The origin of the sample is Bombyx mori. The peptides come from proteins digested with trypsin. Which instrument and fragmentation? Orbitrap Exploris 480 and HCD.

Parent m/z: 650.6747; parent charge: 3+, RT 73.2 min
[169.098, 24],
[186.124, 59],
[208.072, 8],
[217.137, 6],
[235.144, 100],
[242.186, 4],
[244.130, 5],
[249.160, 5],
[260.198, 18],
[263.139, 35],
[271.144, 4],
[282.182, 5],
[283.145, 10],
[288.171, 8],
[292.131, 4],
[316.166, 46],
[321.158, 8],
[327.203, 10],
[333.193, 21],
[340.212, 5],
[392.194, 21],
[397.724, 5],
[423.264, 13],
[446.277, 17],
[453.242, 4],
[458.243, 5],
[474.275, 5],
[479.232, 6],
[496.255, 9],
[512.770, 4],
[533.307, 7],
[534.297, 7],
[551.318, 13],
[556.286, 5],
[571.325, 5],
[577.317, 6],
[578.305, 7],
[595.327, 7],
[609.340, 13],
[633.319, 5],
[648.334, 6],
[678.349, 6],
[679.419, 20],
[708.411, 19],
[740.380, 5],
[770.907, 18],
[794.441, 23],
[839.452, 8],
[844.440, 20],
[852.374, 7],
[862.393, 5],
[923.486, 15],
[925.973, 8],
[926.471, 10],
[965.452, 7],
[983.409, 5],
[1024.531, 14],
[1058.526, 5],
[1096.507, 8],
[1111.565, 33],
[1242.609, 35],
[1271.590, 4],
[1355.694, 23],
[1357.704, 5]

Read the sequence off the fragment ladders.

For the precursor at m/z 650.6747 in charge state 3+, the neutral mass is 1949.002 Da.

From the C-terminus, the y series, with water plus one proton (19.018) as its origin:
y2 260.198: +241.180 = a mass that would fit K + L/I
y3 423.264: +163.066 = Y
y4 551.318: +128.054 = Q
y5 679.419: +128.101 = K
y6 794.441: +115.022 = D
y7 923.486: +129.045 = E
y8 1024.531: +101.045 = T
y9 1111.565: +87.034 = S
y10 1242.609: +131.044 = M
y11 1355.694: +113.085 = L/I
Gap from the last y ion to MH+: 594.32 = a gap (residues unknown)

The b ladder begins at 1.007 (a proton) and is read from the N-terminus:
b2 263.139: +262.132 = a mass that would fit V + Y
b(n) 595.327: +332.188 = a gap (residues unknown)
b(n) 708.411: +113.084 = L/I
b(n) 839.452: +131.041 = M
b(n) 926.471: +87.019 = S
b(n) 1271.590: +345.119 = a gap (residues unknown)

Sequence with mass gaps: <262.132><332.188>LMSTEDKQY<241.180>. I and L are not distinguished.

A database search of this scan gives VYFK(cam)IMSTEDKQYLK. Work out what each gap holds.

- VY: calculated 262.132, observed 262.132
- FK(cam): calculated 332.185, observed 332.188
- LK: calculated 241.179, observed 241.180
Peptide mass: 1948.997 Da (calculated).

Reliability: 90%
Annotation: {"a2": 235.144, "y2-H2O": 242.186, "int(DK)": 244.130, "y2": 260.198, "b2": 263.139, "int(QY)": 292.131, "int(FK(cam))": 333.193, "y5²⁺": 340.212, "b3-H2O": 392.194, "y6²⁺": 397.724, "y3": 423.264, "int(FK(cam)I)": 446.277, "y7-H2O²⁺": 453.242, "int(YFK(cam))": 496.255, "y8²⁺": 512.770, "y4-H2O": 533.307, "y4-NH3": 534.297, "y4": 551.318, "y9²⁺": 556.286, "b4-H2O": 577.317, "b4-NH3": 578.305, "b4": 595.327, "int(YFK(cam)I)": 609.340, "y11²⁺": 678.349, "y5": 679.419, "b5": 708.411, "y12²⁺": 770.907, "y6": 794.441, "b6": 839.452, "y13²⁺": 844.440, "y7": 923.486, "y14²⁺": 925.973, "b7": 926.471, "y8": 1024.531, "y9": 1111.565, "y10": 1242.609, "b10": 1271.590, "y11": 1355.694}